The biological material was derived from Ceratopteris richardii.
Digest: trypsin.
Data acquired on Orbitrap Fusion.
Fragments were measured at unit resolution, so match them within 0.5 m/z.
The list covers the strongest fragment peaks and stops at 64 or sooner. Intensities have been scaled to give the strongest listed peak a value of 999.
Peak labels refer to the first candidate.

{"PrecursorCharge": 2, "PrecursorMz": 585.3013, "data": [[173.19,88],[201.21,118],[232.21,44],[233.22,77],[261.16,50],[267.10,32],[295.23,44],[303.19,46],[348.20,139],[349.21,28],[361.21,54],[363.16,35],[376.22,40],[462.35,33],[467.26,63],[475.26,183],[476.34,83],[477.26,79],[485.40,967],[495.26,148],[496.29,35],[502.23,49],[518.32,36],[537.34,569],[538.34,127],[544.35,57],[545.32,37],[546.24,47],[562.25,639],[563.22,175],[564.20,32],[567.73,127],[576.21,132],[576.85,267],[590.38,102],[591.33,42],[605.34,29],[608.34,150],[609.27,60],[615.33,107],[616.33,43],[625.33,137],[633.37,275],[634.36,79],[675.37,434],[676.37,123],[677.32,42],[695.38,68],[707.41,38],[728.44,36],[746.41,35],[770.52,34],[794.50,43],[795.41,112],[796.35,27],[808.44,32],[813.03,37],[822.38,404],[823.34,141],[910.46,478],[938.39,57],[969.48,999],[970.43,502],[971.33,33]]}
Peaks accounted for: 232.21 = y2, 361.21 = y3, 475.26 = y4, 562.25 = y5, 675.37 = y6, 822.38 = y7, 969.48 = y8, 485.40 = y8++, 201.21 = b2, 348.20 = b3, 495.26 = b4, 608.34 = b5, 695.38 = b6, 938.39 = b8, 590.38 = b5-H2O, 173.19 = a2, 467.26 = a4, 576.21 = precursor-H2O++, 496.29 = b4 iso1, 563.22 = y5 iso1, 591.33 = b5-H2O iso1, 609.27 = b5 iso1, 676.37 = y6 iso1, 823.34 = y7 iso1, 970.43 = y8 iso1
Sequence: TVFFLSNEGR
Estimated confidence: 0.99
PTMs: none
Calculated monoisotopic mass: 1168.5877 Da
Precursor error: +0.3 ppm
Explained intensity: 63%
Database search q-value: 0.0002
Source protein: Lipoxygenase (KP509_04G085100, A0A8T2UYV8)
Species: Ceratopteris richardii